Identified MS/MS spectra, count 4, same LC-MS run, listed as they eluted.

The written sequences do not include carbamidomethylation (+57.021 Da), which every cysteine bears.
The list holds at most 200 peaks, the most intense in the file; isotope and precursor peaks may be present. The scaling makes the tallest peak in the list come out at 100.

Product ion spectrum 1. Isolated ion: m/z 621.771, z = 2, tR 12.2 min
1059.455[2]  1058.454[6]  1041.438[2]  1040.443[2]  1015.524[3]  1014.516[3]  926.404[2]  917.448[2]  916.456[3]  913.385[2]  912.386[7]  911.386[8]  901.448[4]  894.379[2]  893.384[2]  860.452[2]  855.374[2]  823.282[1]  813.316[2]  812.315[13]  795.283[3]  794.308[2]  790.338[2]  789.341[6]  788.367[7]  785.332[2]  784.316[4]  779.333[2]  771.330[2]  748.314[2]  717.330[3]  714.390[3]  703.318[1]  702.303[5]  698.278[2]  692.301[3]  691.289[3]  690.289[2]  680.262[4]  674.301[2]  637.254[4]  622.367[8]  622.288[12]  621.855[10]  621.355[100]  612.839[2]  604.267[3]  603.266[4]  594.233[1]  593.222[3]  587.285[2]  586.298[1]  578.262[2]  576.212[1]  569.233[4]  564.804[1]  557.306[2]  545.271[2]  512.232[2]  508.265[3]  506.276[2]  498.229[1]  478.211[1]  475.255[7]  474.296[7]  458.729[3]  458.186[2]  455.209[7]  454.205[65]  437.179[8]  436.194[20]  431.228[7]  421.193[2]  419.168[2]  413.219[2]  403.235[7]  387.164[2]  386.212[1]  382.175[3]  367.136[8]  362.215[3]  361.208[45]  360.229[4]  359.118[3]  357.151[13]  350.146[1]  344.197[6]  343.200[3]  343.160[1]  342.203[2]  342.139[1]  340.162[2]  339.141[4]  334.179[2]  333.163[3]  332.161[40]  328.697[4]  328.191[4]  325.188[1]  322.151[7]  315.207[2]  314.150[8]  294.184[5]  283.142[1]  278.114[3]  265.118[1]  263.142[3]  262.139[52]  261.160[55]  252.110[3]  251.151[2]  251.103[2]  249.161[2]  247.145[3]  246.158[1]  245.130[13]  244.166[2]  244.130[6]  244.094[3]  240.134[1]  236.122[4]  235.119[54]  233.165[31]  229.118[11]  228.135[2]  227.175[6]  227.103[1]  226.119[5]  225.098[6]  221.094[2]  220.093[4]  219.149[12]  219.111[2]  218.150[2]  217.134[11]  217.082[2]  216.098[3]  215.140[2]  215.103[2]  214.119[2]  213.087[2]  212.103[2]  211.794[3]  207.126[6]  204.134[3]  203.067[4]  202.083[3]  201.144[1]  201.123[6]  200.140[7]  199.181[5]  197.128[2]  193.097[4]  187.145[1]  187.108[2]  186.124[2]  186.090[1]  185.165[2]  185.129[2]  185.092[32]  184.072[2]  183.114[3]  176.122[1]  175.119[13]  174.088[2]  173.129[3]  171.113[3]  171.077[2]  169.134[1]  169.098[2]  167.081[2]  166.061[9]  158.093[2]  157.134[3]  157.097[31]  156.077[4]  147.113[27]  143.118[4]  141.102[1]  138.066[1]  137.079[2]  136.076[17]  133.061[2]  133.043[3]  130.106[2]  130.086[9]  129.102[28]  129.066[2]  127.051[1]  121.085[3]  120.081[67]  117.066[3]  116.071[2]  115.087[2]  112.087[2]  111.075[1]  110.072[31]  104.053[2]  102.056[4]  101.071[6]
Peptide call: SPFVNEDPHSN
Confidence: very strong
Runners-up: n/a
Peak assignments: 133.06 = y(1); 220.09 = y(2); 357.15 = y(3); 454.21 = y(4); 569.23 = y(5); 698.28 = y(6); 812.32 = y(7); 911.39 = y(8); 1058.45 = y(9); 578.26 = y(10)++; 185.09 = b(2); 332.16 = b(3); 431.23 = b(4); 545.27 = b(5); 789.34 = b(7); 512.23 = b(9)++; 202.08 = y(2)-H2O; 203.07 = y(2)-NH3; 339.14 = y(3)-H2O; 436.19 = y(4)-H2O; 437.18 = y(4)-NH3; 680.26 = y(6)-H2O; 794.31 = y(7)-H2O; 795.28 = y(7)-NH3; 1040.44 = y(9)-H2O; 167.08 = b(2)-H2O; 314.15 = b(3)-H2O; 413.22 = b(4)-H2O; 771.33 = b(7)-H2O; 157.10 = a(2); 403.24 = a(4); 322.15 = PHS internal; 343.16 = VNE internal; 344.20 = PFV internal; 350.15 = DPH internal; 359.12 = NED internal; 458.19 = VNED internal; 587.29 = PFVNE internal; 102.06 = imm(E); 110.07 = imm(H); 120.08 = imm(F); 111.08 = imm(H) isotope; 121.09 = imm(F) isotope; 333.16 = b(3) isotope; 455.21 = y(4) isotope; 790.34 = b(7) isotope; 813.32 = y(7) isotope; 912.39 = y(8) isotope; 913.39 = y(8) 2nd isotope; 1041.44 = y(9)-H2O isotope; 1059.46 = y(9) isotope

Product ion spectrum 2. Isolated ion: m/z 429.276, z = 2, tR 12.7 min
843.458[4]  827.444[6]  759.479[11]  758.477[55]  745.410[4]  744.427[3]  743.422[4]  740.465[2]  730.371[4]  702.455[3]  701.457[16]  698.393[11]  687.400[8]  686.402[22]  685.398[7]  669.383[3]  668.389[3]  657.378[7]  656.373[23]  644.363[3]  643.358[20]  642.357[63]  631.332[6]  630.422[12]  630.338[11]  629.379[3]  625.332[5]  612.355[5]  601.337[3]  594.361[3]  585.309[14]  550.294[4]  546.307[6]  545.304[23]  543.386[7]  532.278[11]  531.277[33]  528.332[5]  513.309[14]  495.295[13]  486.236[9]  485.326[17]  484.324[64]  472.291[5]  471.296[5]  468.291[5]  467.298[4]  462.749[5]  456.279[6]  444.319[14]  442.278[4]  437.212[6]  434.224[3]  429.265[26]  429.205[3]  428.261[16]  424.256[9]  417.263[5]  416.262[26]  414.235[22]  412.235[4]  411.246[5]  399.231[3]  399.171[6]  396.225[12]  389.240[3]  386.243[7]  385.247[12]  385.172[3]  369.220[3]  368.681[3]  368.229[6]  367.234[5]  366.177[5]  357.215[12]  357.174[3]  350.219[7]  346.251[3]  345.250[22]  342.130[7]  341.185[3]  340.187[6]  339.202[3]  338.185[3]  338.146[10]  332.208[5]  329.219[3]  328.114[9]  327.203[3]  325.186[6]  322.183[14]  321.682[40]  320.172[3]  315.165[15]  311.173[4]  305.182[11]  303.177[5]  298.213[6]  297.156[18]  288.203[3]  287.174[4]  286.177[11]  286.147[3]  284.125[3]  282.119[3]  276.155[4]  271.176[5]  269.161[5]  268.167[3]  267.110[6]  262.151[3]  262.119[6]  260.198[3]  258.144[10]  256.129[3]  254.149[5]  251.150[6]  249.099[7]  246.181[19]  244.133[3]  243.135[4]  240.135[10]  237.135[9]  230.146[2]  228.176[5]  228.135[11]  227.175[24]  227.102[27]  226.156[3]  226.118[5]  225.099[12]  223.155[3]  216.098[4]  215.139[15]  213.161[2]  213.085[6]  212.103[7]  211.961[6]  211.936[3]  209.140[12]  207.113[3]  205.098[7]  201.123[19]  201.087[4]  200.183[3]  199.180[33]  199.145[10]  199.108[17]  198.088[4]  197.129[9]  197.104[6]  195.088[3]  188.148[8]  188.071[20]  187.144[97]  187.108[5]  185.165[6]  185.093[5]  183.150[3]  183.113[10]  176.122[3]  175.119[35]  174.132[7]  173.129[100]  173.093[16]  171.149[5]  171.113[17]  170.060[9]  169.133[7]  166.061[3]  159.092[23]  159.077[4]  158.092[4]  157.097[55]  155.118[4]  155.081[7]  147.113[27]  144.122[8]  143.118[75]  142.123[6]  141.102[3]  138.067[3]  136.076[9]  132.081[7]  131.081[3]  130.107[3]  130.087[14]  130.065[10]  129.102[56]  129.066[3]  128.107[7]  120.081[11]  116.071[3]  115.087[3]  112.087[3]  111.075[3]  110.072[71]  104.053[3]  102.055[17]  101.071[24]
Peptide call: VGASVVVVK
Confidence: very strong
Runners-up: n/a
Peak assignments: 147.11 = y(1); 246.18 = y(2); 345.25 = y(3); 444.32 = y(4); 543.39 = y(5); 630.42 = y(6); 701.46 = y(7); 758.48 = y(8); 157.10 = b(2); 228.14 = b(3); 315.17 = b(4); 414.24 = b(5); 130.09 = y(1)-NH3; 740.47 = y(8)-H2O; 297.16 = b(4)-H2O; 396.23 = b(5)-H2O; 495.30 = b(6)-H2O; 594.36 = b(7)-H2O; 129.10 = a(2); 287.17 = a(4); 198.09 = GAS-H2O internal; 216.10 = GAS internal; 240.14 = ASV-H2O internal; 258.14 = ASV internal; 268.17 = SVV-H2O internal; 286.18 = SVV internal; 298.21 = VVV internal; 357.22 = ASVV internal; 385.25 = SVVV internal; 130.11 = a(2) isotope; 346.25 = y(3) isotope; 702.46 = y(7) isotope; 759.48 = y(8) isotope

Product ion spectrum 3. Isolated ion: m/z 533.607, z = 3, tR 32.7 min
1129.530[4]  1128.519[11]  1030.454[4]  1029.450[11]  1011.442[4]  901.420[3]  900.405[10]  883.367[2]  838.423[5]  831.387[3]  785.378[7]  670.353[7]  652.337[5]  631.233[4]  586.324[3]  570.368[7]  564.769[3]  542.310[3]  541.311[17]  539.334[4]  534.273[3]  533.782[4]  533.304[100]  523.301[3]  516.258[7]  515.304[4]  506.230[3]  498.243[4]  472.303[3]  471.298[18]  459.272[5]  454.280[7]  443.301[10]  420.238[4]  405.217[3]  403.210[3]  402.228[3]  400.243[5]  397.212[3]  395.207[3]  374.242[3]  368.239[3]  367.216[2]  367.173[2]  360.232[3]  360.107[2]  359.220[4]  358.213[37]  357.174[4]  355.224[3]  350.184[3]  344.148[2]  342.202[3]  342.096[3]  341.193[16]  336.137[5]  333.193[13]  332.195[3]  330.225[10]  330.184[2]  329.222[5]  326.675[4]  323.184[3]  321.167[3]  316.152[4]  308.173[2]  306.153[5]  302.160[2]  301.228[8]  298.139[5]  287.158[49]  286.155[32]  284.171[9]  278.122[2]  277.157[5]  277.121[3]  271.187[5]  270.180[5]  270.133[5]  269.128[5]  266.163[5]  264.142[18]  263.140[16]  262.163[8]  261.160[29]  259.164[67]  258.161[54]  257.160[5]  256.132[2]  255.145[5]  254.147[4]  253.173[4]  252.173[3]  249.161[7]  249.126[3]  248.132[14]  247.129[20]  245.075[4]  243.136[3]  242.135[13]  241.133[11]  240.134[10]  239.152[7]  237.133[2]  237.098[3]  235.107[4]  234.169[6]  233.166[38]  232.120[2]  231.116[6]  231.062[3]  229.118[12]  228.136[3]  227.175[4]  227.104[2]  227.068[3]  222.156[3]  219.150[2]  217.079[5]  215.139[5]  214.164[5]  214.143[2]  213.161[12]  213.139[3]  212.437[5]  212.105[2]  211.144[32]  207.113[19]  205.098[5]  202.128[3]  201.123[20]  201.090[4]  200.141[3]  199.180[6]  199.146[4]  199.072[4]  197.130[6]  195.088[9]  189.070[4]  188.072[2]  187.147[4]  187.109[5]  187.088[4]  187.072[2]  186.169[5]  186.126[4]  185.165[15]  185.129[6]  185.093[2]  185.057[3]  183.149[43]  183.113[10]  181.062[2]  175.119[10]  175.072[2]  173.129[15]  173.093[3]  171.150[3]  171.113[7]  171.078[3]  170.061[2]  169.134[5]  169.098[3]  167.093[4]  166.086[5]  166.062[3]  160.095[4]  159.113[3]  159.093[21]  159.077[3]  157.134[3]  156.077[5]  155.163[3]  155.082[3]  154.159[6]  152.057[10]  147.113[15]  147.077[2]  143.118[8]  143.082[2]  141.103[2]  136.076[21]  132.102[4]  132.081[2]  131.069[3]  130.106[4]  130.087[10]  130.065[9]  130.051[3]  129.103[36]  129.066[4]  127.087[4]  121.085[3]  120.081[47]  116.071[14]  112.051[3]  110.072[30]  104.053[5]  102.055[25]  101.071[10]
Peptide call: PLFIVEDDESLGHK
Confidence: very strong
Runners-up: n/a
Peak assignments: 147.11 = y(1); 284.17 = y(2); 341.19 = y(3); 454.28 = y(4); 541.31 = y(5); 670.35 = y(6); 785.38 = y(7); 900.41 = y(8); 1029.45 = y(9); 1128.52 = y(10); 564.77 = y(10)++; 211.14 = b(2); 358.21 = b(3); 471.30 = b(4); 570.37 = b(5); 129.10 = y(1)-H2O; 130.09 = y(1)-NH3; 266.16 = y(2)-H2O; 323.18 = y(3)-H2O; 523.30 = y(5)-H2O; 652.34 = y(6)-H2O; 326.68 = y(6)-H2O++; 1011.44 = y(9)-H2O; 183.15 = a(2); 443.30 = a(4); 308.17 = LGH internal; 342.10 = EDD-H2O internal; 342.20 = IVE internal; 344.15 = VED internal; 360.11 = EDD internal; 360.23 = FIV internal; 374.24 = LFI internal; 395.21 = SLGH internal; 102.06 = imm(E); 110.07 = imm(H); 120.08 = imm(F); 121.09 = imm(F) isotope; 359.22 = b(3) isotope; 472.30 = b(4) isotope; 542.31 = y(5) isotope; 1030.45 = y(9) isotope; 1129.53 = y(10) isotope

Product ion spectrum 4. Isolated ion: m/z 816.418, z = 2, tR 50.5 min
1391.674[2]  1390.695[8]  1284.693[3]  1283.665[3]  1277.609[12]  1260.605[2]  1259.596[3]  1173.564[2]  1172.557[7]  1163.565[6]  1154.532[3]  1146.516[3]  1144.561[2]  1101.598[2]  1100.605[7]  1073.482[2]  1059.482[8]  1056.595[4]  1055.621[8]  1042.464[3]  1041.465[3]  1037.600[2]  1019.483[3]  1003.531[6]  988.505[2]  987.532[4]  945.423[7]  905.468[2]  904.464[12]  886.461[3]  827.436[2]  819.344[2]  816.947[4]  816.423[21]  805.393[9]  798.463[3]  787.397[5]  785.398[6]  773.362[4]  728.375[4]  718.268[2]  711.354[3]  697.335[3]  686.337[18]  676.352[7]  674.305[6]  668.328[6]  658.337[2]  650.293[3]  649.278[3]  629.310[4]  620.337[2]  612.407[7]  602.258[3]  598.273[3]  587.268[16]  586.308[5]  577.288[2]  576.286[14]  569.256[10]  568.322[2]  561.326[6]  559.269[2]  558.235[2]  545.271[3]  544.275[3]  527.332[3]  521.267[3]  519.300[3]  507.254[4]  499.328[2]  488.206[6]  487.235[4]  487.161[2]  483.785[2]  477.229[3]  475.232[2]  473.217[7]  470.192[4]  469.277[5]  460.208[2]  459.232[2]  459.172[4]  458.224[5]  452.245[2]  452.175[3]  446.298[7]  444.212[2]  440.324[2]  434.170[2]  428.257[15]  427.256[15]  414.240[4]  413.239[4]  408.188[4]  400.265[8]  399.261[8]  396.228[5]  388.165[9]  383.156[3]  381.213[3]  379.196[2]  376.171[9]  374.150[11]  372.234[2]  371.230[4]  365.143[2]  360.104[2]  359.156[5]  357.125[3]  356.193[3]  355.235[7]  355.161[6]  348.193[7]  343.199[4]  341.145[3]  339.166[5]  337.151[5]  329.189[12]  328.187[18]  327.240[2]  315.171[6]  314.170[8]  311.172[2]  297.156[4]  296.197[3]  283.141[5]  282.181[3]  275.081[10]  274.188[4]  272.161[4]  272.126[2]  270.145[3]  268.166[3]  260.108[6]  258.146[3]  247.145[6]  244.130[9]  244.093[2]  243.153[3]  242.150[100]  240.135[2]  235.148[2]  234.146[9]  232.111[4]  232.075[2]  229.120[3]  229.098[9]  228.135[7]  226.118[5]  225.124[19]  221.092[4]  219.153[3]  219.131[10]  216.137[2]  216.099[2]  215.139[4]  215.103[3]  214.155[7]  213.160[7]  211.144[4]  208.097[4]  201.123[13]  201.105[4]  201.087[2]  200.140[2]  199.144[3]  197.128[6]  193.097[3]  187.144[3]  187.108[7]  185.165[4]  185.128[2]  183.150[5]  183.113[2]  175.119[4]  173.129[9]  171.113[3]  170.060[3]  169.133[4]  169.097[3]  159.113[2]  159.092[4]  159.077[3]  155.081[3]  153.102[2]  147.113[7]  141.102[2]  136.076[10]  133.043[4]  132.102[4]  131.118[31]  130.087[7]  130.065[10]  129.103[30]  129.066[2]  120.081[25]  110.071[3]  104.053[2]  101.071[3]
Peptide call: LQINCVVEDDKVSL
Confidence: very strong
Runners-up: n/a
Peak assignments: 132.10 = y(1); 446.30 = y(4); 561.33 = y(5); 676.35 = y(6); 805.39 = y(7); 904.46 = y(8); 1003.53 = y(9); 1163.57 = y(10); 1277.61 = y(11); 1390.70 = y(12); 242.15 = b(2); 355.24 = b(3); 469.28 = b(4); 629.31 = b(5); 728.38 = b(6); 201.12 = y(2)-H2O; 658.34 = y(6)-H2O; 886.46 = y(8)-H2O; 1259.60 = y(11)-H2O; 225.12 = b(2)-NH3; 711.35 = b(6)-NH3; 214.16 = a(2); 327.24 = a(3); 816.42 = p++; 328.19 = VVE internal; 343.20 = DKV internal; 356.19 = QIN internal; 359.16 = DDK internal; 360.10 = EDD internal; 374.15 = NCV internal; 388.17 = INC internal; 458.22 = DDKV internal; 459.17 = VEDD internal; 473.22 = NCVV internal; 487.24 = INCV internal; 101.07 = imm(Q); 133.04 = imm(C(cam)); 243.15 = b(2) isotope; 905.47 = y(8) isotope; 1260.61 = y(11)-H2O isotope

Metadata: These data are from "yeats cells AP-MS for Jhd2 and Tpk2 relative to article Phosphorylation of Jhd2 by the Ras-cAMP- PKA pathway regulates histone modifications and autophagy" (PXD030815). The sample was taken from Saccharomyces cerevisiae. The sample: material: affinity-purified protein complexes from cell lysate; medium: YPD rich medium; time: grown to OD600 1.0; extract: anti-FLAG or IgG bead affinity purification, on-bead trypsin digest. Protease used: trypsin. Data were collected with HCD fragmentation on Q Exactive HF.